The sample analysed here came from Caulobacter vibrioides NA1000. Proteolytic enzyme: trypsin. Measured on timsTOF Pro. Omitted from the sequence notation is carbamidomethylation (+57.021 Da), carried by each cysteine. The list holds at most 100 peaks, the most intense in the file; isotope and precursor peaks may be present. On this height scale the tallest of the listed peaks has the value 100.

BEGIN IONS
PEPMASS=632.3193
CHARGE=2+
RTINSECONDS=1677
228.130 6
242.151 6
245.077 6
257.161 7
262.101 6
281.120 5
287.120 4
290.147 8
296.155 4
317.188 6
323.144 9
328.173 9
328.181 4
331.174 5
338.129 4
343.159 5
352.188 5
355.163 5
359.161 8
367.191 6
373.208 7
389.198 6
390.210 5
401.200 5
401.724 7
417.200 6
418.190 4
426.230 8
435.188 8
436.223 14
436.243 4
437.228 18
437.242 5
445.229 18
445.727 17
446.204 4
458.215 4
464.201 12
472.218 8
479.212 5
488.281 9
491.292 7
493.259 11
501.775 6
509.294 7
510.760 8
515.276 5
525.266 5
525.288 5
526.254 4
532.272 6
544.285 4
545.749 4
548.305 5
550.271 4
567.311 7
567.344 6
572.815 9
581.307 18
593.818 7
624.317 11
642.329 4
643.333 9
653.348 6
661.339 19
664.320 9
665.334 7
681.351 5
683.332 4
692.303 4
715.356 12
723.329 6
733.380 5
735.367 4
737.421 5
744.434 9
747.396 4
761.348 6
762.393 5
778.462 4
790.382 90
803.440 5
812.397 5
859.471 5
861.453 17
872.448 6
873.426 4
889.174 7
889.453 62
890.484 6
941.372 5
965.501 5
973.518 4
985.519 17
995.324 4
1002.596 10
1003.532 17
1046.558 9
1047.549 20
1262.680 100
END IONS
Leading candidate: HQGLPQEVLNE
Certainty: 0.98
Alternatives: none
Precursor mass error: -1.2 ppm | Backbone bonds with an ion: 6 of 10 | Specificity: one end was not made by the enzyme
Fragment matches: 245.077 is y(2)-NH3 | 262.101 is y(2) | 323.144 is b(3) | 331.174 is b(6)²⁺ | 355.163 is PQE internal | 436.223 is b(4) | 445.229 is b(8)²⁺ | 445.727 is b(8)²⁺ 13C | 493.259 is b(9)-NH3²⁺ | 501.775 is b(9)²⁺ | 515.276 is b(5)-H2O | 550.271 is b(10)-NH3²⁺ | 567.311 is PQEVL internal | 643.333 is b(6)-H2O | 661.339 is b(6) | 681.351 is PQEVLN internal | 790.382 is b(7) | 861.453 is a(8) | 889.453 is b(8) | 985.519 is b(9)-NH3